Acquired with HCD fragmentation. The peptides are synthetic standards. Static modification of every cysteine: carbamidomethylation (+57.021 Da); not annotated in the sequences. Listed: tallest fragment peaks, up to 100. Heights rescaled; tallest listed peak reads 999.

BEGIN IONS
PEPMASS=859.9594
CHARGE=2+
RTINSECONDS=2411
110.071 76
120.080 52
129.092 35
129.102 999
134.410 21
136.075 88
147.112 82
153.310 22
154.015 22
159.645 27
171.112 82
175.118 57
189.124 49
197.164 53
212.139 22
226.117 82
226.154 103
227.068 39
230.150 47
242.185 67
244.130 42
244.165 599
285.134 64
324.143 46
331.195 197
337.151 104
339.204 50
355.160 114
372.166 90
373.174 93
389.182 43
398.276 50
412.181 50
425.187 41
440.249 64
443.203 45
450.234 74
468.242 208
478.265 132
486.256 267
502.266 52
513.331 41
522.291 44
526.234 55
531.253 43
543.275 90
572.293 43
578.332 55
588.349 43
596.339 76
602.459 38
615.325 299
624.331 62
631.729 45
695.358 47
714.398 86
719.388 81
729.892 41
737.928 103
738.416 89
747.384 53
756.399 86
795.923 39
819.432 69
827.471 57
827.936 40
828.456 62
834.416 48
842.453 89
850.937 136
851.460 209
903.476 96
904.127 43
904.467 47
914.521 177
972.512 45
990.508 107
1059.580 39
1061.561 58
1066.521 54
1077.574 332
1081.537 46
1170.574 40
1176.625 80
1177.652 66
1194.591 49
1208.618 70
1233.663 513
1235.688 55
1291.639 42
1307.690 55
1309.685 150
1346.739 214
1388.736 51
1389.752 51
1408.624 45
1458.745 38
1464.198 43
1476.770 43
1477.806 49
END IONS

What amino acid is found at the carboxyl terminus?
K, that is, lysine.

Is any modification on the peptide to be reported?
None.

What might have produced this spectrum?
EDKLGVYSLVHFSPK
Assignment confidence: 99%
Not ruled out: none close

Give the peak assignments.
| m/z | ion |
|---|---|
| 147.11 | y1 |
| 244.17 | y2 |
| 331.20 | y3 |
| 478.27 | y4 |
| 615.33 | y5 |
| 714.40 | y6 |
| 827.47 | y7 |
| 914.52 | y8 |
| 1077.57 | y9 |
| 1176.63 | y10 |
| 1233.66 | y11 |
| 1346.74 | y12 |
| 737.93 | y13²⁺ |
| 373.17 | b3 |
| 486.26 | b4 |
| 543.28 | b5 |
| 1388.74 | b12 |
| 129.10 | y1-H2O |
| 226.15 | y2-H2O |
| 1059.58 | y9-H2O |
| 227.07 | b2-H2O |
| 355.16 | b3-H2O |
| 468.24 | b4-H2O |
| 624.33 | b6-H2O |
| 1458.75 | b13-NH3 |
| 850.94 | p-H2O²⁺ |
| 851.46 | p-NH3²⁺ |
| 171.11 | internal LG |
| 242.19 | internal KL |
| 244.13 | internal DK |
| 285.13 | internal HF |
| 372.17 | internal HFS |
| 398.28 | internal KLGV |
| 110.07 | Imm-H |
| 120.08 | Imm-F |
| 136.08 | Imm-Y |

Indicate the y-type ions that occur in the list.
y1, y2, y3, y4, y5, y6, y7, y8, y9, y10, y11, y12 and y13.